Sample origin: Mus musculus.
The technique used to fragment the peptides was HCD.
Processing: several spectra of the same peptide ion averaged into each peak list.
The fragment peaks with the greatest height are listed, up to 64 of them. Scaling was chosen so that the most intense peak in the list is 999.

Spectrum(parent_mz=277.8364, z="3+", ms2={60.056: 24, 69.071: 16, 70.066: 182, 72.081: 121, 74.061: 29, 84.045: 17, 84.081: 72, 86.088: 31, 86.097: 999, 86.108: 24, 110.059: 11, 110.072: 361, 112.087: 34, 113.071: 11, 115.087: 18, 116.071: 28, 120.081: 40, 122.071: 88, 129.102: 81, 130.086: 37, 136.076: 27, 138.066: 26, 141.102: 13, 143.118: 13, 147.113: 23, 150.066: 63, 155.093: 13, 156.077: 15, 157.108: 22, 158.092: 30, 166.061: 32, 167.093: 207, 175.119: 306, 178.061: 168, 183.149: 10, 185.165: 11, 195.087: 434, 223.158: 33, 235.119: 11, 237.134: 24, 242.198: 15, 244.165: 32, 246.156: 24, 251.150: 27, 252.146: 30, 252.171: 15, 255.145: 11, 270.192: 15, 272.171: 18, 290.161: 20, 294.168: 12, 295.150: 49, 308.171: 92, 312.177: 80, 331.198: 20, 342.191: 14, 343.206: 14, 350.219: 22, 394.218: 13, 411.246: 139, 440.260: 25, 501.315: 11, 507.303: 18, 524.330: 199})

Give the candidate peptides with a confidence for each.
LGHLVHR
Certainty: 0.99

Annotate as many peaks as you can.
72.081 = imm(V); 86.097 = imm(L/I); 110.072 = imm(H); 112.087 = imm(R-NH3); 143.118 = a2; 157.108 = y1-H2O; 158.092 = y1-NH3; 167.093 = GH-CO internal; 175.119 = y1; 195.087 = GH internal; 223.158 = HL-CO internal; 237.134 = VH internal; 251.150 = HL internal; 290.161 = b3-H2O; 294.168 = y2-H2O; 295.150 = y2-NH3; 308.171 = b3; 312.177 = y2; 331.198 = y5(2+); 350.219 = HLV internal; 394.218 = y3-NH3; 411.246 = y3; 507.303 = y4-NH3; 524.330 = y4

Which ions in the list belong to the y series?
y1, y2, y3, y4 and y5.